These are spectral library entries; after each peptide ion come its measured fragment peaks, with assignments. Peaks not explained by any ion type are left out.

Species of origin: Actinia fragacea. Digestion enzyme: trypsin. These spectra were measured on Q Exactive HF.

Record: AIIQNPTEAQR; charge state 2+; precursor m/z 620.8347
101.071 <8%> "Q immonium"
157.133 <38%> "a2"
158.091 <4%> "y1-NH3"
175.118 <27%> "y1"
185.128 <43%> "b2"
242.149 <24%> "internal-IQ"
243.108 <9%> "internal-QN"
298.212 <9%> "b3"
303.177 <5%> "y2"
351.181 <11%> "y6++"
356.192 <8%> "internal-IQN"
374.213 <7%> "y3"
463.227 <8%> "y8-H2O++"
604.302 <14%> "y5"
683.344 <5%> "y6-H2O"
701.355 <100%> "y6"
798.371 <7%> "y7-NH3"
815.398 <70%> "y7"
926.430 <18%> "y8-NH3"
943.455 <49%> "y8"
1056.541 <20%> "y9"
Reliability: firm, 99%

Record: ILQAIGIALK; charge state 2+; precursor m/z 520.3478
101.071 <34%> "Q immonium"
129.102 <28%> "y1-H2O"
130.086 <23%> "y1-NH3"
147.112 <29%> "y1"
199.179 <100%> "a2"
227.174 <40%> "b2"
242.148 <24%> "internal-AIG"
260.196 <15%> "y2"
313.186 <28%> "internal-LQA"
331.232 <29%> "y3"
355.232 <15%> "b3"
501.336 <55%> "y5"
614.420 <20%> "y6"
685.453 <54%> "y7"
796.484 <50%> "y8-NH3"
813.514 <55%> "y8"
926.593 <15%> "y9"
Reliability: firm, 99%

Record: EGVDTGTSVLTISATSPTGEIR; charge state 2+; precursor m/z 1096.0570
175.119 <10%> "y1"
187.071 <7%> "b2"
217.082 <5%> "internal-DT"
268.127 <4%> "b3-H2O"
272.124 <5%> "internal-GVD"
288.202 <11%> "y2"
401.165 <6%> "b4"
474.263 <5%> "y4"
484.201 <10%> "b5-H2O"
502.214 <7%> "b5"
541.221 <6%> "b6-H2O"
642.270 <10%> "b7-H2O"
660.279 <6%> "b7"
672.364 <25%> "y6"
729.301 <10%> "b8-H2O"
747.309 <6%> "b8"
759.397 <27%> "y7"
828.369 <15%> "b9-H2O"
846.378 <5%> "b9"
860.447 <25%> "y8"
931.479 <27%> "y9"
941.449 <5%> "b10-H2O"
1018.515 <100%> "y10"
1042.502 <11%> "b11-H2O"
1131.598 <35%> "y11"
1214.622 <6%> "y12-H2O"
1232.646 <79%> "y12"
1328.716 <4%> "y13-NH3"
1345.731 <70%> "y13"
1444.798 <18%> "y14"
1531.825 <22%> "y15"
1632.869 <8%> "y16"
1689.885 <15%> "y17"
Reliability: firm, 99%